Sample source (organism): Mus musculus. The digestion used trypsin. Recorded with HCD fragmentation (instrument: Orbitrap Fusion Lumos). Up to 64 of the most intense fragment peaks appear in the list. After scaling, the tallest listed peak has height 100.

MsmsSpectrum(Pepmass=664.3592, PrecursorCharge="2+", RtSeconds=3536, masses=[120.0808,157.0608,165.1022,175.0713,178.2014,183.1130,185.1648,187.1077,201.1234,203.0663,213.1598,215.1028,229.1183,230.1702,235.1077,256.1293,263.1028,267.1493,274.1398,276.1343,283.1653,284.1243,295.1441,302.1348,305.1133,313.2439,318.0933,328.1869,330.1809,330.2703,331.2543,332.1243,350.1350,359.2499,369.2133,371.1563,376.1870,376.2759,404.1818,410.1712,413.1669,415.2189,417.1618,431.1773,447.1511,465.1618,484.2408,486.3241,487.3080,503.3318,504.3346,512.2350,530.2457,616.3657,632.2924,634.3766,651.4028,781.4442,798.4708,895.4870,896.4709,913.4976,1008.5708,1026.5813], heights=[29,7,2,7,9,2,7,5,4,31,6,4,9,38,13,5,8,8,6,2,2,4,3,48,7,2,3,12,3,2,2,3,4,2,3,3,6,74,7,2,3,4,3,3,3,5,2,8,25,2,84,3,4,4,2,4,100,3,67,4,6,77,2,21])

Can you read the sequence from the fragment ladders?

The precursor appears at m/z 664.3592 with charge 2+; its neutral mass is 1326.704 Da.

y series | from C-terminus | start H2O + H+ (19.018):
y1 376.2759: +357.2581 = K(+229.16)
y2 504.3346: +128.0587 = Q
y3 651.4028: +147.0682 = F
y4 798.4708: +147.0680 = F
y5 913.4976: +115.0268 = D
y6 1026.5813: +113.0837 = L/I
Subtracting the last y ion from MH+: 301.13 = unidentified residues

b series from the N-terminal end, starting value H+ (1.007):
b2 203.0663: +202.0590 = a gap that fits A + M, or D + S (order open)
b3 302.1348: +99.0685 = V
b4 415.2189: +113.0841 = L/I
b5 530.2457: +115.0268 = D

What the steps support is (202.0590 Da)VLDFFQK[TMT6plex]; they leave the rest open. L is written for L/I.

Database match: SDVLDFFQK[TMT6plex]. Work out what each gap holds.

202.0590 = SD (calculated 202.059)
Its calculated mass is 1326.702 Da, and the precursor gives 1326.704.

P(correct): 0.99
Annotated peaks: 376.2759 [y1 +K[TMT6plex]], 504.3346 [y2 +Q], 651.4028 [y3 +F], 798.4708 [y4 +F], 913.4976 [y5 +D], 1026.5813 [y6 +L], 203.0663 [b2 +SD], 302.1348 [b3 +V], 415.2189 [b4 +L], 530.2457 [b5 +D], 359.2499 [y1-NH3], 486.3241 [y2-H2O], 487.3080 [y2-NH3], 634.3766 [y3-NH3], 781.4442 [y4-NH3], 895.4870 [y5-H2O], 896.4709 [y5-NH3], 1008.5708 [y6-H2O], 284.1243 [b3-H2O], 512.2350 [b5-H2O], 175.0713 [a2], 274.1398 [a3], 185.1648 [int VL-CO], 187.1077 [int DV-CO], 201.1234 [int LD-CO], 213.1598 [int VL], 215.1028 [int DV], 229.1183 [int LD], 235.1077 [int DF-CO], 263.1028 [int DF], 267.1493 [int FF-CO], 276.1343 [int FQ], 295.1441 [int FF], 328.1869 [int DVL], 376.1870 [int LDF], 410.1712 [int DFF], 120.0808 [immonium F], 230.1702 [intact tag]